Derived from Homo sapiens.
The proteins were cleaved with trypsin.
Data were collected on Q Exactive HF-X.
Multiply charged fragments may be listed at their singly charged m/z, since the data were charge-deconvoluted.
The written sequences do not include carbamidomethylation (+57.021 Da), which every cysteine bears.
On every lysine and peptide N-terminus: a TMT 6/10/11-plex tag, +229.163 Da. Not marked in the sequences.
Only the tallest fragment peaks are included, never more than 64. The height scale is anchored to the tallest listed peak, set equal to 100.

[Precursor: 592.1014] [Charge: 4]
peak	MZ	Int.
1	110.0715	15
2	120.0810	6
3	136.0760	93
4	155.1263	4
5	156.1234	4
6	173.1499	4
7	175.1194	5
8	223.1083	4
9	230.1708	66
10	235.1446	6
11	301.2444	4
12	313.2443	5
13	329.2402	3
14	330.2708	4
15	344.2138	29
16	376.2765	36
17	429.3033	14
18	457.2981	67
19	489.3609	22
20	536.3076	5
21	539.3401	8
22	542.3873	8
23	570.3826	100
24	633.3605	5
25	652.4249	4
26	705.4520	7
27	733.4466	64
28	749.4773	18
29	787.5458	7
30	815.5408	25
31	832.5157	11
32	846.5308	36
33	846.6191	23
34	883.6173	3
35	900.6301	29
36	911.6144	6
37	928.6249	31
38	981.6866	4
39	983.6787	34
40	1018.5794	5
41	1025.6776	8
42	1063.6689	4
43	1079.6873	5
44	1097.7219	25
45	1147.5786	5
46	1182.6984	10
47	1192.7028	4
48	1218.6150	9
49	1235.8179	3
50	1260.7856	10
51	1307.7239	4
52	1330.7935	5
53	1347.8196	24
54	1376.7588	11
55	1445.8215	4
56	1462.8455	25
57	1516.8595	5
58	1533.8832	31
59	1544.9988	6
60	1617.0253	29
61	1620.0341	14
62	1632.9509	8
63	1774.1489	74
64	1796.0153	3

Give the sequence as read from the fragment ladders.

Neutral precursor mass: 2364.376 Da, from m/z 592.1014 at charge 4+.

y ions read from the C-terminal end; the starting point is water plus a proton (19.018):
y1 376.2765: +357.2587 = K(+229.16)
y2 489.3609: +113.0844 = L/I
y3 846.6191: +357.2582 = K(+229.16)
y4 983.6787: +137.0596 = H
y5 1097.7219: +114.0432 = N
y6 1260.7856: +163.0637 = Y
y7 1347.8196: +87.0340 = S
y8 1462.8455: +115.0259 = D
y9 1533.8832: +71.0377 = A
y10 1632.9509: +99.0677 = V
y11 1796.0153: +163.0644 = Y
MH+ minus the last y ion: 569.37 = a gap (residues unknown)

Beginning at a proton (1.007), read the b ions from the N-terminus:
b1 344.2138: +343.2065 = N with the terminal +229.16
b2 457.2981: +113.0843 = L/I
b3 570.3826: +113.0845 = L/I
b4 733.4466: +163.0640 = Y
b5 832.5157: +99.0691 = V
b ion 1018.5794: +186.0637 = perhaps W, or A + D, or E + G (order unknown)

The spectrum matches NLLYVADSYNHKIK, whose calculated mass is 2364.377 Da. Telling L from I takes more than these masses.

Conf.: 0.99
Ion assignments: 110.0715 Imm-H; 136.0760 Imm-Y; 230.1708 cleaved tag; 344.2138 b1; 376.2765 y1; 429.3033 a2; 457.2981 b2; 489.3609 y2; 542.3873 a3; 570.3826 b3; 705.4520 a4; 733.4466 b4; 832.5157 b5; 846.6191 y3; 983.6787 y4; 1018.5794 b7; 1097.7219 y5; 1260.7856 y6; 1330.7935 y7-NH3; 1347.8196 y7; 1445.8215 y8-NH3; 1462.8455 y8; 1516.8595 y9-NH3; 1533.8832 y9; 1632.9509 y10; 1796.0153 y11